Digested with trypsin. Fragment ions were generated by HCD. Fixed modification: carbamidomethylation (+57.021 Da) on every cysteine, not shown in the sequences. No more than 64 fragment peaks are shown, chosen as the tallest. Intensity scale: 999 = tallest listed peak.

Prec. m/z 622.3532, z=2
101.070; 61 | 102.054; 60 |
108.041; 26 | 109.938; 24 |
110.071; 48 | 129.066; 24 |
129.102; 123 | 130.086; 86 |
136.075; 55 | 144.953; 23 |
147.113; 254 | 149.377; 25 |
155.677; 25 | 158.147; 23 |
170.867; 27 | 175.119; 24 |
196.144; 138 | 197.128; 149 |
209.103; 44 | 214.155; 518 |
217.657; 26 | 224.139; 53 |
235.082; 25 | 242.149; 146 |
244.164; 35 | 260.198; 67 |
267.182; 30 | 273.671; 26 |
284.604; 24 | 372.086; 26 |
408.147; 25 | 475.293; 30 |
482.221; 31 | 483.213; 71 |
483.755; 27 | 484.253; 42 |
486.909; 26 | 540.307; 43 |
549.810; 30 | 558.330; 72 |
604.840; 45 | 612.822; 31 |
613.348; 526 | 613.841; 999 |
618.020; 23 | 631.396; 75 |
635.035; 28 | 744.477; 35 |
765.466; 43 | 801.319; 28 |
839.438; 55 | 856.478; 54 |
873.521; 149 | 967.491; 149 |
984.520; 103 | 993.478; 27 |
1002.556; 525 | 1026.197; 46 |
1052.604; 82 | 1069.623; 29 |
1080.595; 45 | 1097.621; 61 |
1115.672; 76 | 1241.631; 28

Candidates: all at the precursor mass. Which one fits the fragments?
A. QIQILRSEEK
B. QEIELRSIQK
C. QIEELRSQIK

Best fit: C
Count of matched b and y ions: 4 for A, 6 for B and 10 for C.

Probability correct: 99%
Peak labels:
147.113 → y1+
260.198 → y2+
475.293 → y4+
631.396 → y5+
744.477 → y6+
873.521 → y7+
1002.556 → y8+
558.330 → y9++
242.149 → b2+
984.520 → b8+
129.102 → y1-H2O+
130.086 → y1-NH3+
856.478 → y7-NH3+
1097.621 → y9-H2O+
549.810 → y9-NH3++
224.139 → b2-H2O+
482.221 → b4-H2O+
483.213 → b4-NH3+
839.438 → b7-NH3+
967.491 → b8-NH3+
483.755 → b8-H2O++
484.253 → b8-NH3++
1080.595 → b9-NH3+
540.307 → b9-H2O++
101.070 → a1+
214.155 → a2+
613.348 → precursor-H2O++
613.841 → precursor-NH3++
102.054 → imm. E